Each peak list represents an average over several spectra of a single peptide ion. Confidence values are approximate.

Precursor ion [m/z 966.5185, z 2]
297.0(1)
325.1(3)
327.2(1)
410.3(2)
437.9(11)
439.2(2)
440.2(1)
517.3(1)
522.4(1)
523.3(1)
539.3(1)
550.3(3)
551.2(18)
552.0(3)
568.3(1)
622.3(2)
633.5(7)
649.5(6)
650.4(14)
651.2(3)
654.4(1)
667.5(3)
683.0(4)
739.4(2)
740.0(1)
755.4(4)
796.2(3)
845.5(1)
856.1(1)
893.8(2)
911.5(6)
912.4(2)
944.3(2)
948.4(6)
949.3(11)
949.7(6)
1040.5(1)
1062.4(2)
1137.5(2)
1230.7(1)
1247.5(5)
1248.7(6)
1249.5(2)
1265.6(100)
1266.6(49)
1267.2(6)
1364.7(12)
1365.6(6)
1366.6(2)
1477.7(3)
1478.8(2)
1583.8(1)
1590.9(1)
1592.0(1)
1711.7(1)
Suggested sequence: QNVLLVPQEGVTHNAQGK (confidence 99%)
Elemental formula: C83H138N26O27
Calculated monoisotopic mass: 1931.0225 Da
Intensity explained: 76%
Cleavages seen: 7 of 17
Protein: Multidrug resistance protein MdtE (mdtE, P37636)
Order not fixed by the main ion series: Q1-V3, P7-E9, G10-V11, T12-H13, N14-K18
Annotated peaks: 325.1 = b3-17 | 517.3 = y5 | 550.3 = b5-18 | 551.2 = b5-17 | 633.5 = y12^2+ | 649.5 = b6-18 | 650.4 = b6-17 | 667.5 = b6 | 683.0 = y13^2+ | 739.4 = y14^2+ | 755.4 = y7 | 796.2 = y15^2+ | 911.5 = y9 | 912.4 = y9 M+1 | 1247.5 = y12-18 | 1248.7 = y12-17 | 1249.5 = y12-17 M+1 | 1265.6 = y12 | 1266.6 = y12 M+1 | 1364.7 = y13 | 1365.6 = y13 M+1 | 1477.7 = y14 | 1478.8 = y14 M+1

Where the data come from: Sample organism: Escherichia coli. Fragmentation was done with CID. Low-resolution MS/MS; allow 0.5 m/z on fragment masses.